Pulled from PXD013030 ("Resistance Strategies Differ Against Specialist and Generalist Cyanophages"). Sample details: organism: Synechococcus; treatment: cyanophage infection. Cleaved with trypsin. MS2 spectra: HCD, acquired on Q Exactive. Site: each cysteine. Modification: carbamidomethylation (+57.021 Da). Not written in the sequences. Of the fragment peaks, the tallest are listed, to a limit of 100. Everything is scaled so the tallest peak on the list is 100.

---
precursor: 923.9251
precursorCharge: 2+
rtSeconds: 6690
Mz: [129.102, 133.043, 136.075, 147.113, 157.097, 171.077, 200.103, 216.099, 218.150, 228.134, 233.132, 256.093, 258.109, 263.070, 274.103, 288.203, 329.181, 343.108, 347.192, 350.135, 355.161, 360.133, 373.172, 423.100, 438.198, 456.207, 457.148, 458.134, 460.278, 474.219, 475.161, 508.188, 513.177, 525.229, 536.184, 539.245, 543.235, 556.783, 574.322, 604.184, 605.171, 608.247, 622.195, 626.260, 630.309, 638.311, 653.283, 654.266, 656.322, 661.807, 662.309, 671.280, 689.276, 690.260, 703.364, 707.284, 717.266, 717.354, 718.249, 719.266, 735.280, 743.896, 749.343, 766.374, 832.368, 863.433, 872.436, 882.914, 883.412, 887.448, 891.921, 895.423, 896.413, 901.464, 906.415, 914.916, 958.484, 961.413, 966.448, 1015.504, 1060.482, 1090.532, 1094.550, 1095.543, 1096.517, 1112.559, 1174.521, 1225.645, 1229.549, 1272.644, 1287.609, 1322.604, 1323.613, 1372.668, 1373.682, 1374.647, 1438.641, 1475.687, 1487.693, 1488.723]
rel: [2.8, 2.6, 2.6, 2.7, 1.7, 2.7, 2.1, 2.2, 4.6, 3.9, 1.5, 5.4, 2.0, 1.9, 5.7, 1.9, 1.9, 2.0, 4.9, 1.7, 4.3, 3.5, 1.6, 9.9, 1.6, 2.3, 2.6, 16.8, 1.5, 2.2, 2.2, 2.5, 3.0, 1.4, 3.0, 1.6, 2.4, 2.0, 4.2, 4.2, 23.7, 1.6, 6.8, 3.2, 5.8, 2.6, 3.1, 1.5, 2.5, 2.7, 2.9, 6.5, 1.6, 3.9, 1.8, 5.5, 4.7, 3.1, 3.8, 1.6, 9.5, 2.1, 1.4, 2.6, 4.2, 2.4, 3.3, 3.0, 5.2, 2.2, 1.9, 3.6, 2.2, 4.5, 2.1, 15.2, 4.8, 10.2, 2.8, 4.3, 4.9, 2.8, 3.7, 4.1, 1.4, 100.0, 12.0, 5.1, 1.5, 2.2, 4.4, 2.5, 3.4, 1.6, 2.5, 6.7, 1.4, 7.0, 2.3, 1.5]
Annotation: y1-H2O = 129.102 | imm(C(cam)) = 133.043 | y1 = 147.113 | b2 = 200.103 | y2 = 218.150 | internal NL = 228.134 | internal DM[Oxidation] = 263.070 | y3-H2O = 329.181 | b3-NH3 = 343.108 | y3 = 347.192 | b3 = 360.133 | internal CDM[Oxidation] = 423.100 | b4-H2O = 457.148 | b4-NH3 = 458.134 | y4 = 460.278 | b4 = 475.161 | internal CDM[Oxidation]I = 536.184 | internal PGGPTE = 539.245 | y11^2 = 556.783 | y5 = 574.322 | b5-H2O = 604.184 | b5-NH3 = 605.171 | b5 = 622.195 | b6-CH4SO = 671.280 | y6 = 703.364 | a6 = 707.284 | b6-H2O = 717.266 | b6-NH3 = 718.249 | b6 = 735.280 | precursor-CH4SO^2 = 891.921 | y8 = 901.464 | precursor-H2O^2 = 914.916 | y9 = 958.484 | y10 = 1015.504 | y11-H2O = 1094.550 | y11-NH3 = 1095.543 | y11 = 1112.559 | y12 = 1225.645 | y13 = 1372.668 | y13 M+1 = 1373.682 | y14 = 1487.693
Peptide call: QACDM[Oxidation]IPGGPTENLEAK
Confidence in the match: high, 99%
Also possible: nothing close
Mods: oxidation on M5
Elemental formula: C75H123N21O29S2
Intensity explained: 61%
Backbone bonds with an ion: 14 of 16
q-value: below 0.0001
Measured neutral mass: 1845.836 Da
Order not fixed by the main ion series: Q1-A2, P10-T11